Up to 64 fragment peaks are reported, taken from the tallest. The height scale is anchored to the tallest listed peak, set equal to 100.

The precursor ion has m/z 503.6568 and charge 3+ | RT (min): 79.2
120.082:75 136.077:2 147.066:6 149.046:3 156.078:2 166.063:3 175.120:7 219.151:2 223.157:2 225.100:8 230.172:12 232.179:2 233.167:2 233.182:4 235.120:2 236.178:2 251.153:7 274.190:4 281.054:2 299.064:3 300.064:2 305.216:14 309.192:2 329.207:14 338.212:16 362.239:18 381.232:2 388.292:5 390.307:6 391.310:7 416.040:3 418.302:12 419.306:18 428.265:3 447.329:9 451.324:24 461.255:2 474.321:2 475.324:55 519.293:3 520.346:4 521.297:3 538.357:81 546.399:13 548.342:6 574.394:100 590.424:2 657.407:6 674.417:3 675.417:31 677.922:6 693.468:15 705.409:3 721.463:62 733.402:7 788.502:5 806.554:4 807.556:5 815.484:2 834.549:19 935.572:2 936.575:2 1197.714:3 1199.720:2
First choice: [TMTpro]-GLVFLHSK[TMTpro]
Probability correct: 0.99
Also possible: none in contention
Monoisotopic mass: 1507.9372 Da
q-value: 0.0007
Species: Mus musculus
Precursor neutral mass: 1507.949 Da
Order taken from the database: none
Assignments:
immonium F 120.082
int. LH-CO 223.157
int. HS 225.100
int. LH 251.153
cleaved tag 305.216
y3-H2O++ 329.207
y3++ 338.212
b1 362.239
a2 447.329
y1 451.324
b2 475.324
y2-H2O 520.346
y2 538.357
a3 546.399
b3 574.394
y3-H2O 657.407
y3 675.417
a4 693.468
b4 721.463
y4 788.502
a5 806.554
b5 834.549
y5 935.572
y5 iso1 936.575

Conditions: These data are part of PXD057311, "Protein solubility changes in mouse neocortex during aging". Biological source: Mus musculus. Sample details: run type: fraction series; material: neocortex; fraction: basic pH fraction 42. Proteins were subjected to digestion with trypsin. The mass spectrometer used was Orbitrap Exploris 480, with HCD as the fragmentation method.